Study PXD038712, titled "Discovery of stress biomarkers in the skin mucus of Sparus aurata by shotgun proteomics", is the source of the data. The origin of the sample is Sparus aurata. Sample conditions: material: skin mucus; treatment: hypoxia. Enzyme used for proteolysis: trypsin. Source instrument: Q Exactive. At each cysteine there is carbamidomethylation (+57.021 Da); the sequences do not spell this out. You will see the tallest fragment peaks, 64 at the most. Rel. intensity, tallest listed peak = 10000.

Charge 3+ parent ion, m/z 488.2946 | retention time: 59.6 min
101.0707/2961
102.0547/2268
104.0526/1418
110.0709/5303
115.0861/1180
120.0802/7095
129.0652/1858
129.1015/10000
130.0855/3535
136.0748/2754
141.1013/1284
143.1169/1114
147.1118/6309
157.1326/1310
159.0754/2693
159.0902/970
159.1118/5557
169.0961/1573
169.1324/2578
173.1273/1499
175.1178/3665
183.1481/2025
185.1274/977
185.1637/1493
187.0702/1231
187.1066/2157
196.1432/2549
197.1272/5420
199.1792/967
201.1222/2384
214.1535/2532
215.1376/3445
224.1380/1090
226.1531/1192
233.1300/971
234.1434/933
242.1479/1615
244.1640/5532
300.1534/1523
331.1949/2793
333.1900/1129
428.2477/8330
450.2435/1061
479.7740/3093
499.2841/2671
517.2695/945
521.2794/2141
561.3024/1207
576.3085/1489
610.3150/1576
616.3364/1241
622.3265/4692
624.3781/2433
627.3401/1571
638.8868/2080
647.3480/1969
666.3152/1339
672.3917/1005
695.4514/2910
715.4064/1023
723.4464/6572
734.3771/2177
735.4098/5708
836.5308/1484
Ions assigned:
129.1015  y1-H2O
428.2477  y4
723.4464  b7
147.1118  y1
159.1118  a2
130.0855  y1-NH3
101.0707  imm Q
695.4514  a7
331.1949  y3
499.2841  y5
624.3781  b6
187.1066  b2
638.8868  y12++
610.3150  y6-NH3
169.0961  b2-H2O
627.3401  y6
836.5308  b8
234.1434  y2
Likeliest peptide: SVLRPAVLQAPPSK 99%
Chemical formula: C66H115N19O18
Matched intensity: 39%
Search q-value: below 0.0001
Protein match: Ran-binding protein 3 (RANBP3, A0A671YWR8)
Taxon: Sparus aurata
Precursor neutral mass: 1461.862 Da
Residues whose order the peaks leave open: S1-V2, L3-A6